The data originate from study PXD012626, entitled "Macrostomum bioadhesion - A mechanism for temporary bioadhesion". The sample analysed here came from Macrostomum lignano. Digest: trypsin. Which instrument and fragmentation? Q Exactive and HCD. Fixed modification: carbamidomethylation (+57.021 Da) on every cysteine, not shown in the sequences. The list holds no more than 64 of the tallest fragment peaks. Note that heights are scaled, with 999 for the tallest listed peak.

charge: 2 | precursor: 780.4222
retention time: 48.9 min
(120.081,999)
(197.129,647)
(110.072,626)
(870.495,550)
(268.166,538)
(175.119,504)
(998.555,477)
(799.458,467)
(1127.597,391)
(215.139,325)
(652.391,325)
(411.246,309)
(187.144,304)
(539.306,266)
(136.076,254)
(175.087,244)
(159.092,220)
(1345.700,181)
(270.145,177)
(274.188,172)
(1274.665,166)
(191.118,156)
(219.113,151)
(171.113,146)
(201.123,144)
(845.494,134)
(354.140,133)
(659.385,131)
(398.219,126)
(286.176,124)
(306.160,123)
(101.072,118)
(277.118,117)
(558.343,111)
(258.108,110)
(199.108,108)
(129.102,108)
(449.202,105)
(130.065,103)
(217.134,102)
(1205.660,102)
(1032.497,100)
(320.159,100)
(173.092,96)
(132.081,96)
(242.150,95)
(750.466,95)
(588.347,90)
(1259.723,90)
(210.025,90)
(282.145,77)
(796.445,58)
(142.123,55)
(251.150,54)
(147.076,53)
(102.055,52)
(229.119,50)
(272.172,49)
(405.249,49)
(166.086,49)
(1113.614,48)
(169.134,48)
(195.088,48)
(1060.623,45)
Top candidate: ITAFEQAFLQHVR
Confidence: 0.99
Modifications: none
Precursor error: +2.7 ppm
Cleavages seen: 11 of 12
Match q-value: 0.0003
Neutral mass: 1558.830 Da
Marked peaks:
120.081 immonium F
197.129 b2-H2O
110.072 immonium H
870.495 y7
268.166 b3-H2O
175.119 y1
998.555 y8
799.458 y6
1127.597 y9
215.139 b2
652.391 y5
411.246 y3
187.144 a2
539.306 y4
1345.700 y11
274.188 y2
1274.665 y10
191.118 internal AF-CO
219.113 internal AF
286.176 b3
101.072 immonium Q
277.118 internal FE
258.108 internal EQ
449.202 internal TAFE
320.159 internal TAF
173.092 internal TA
242.150 internal LQ
102.055 immonium E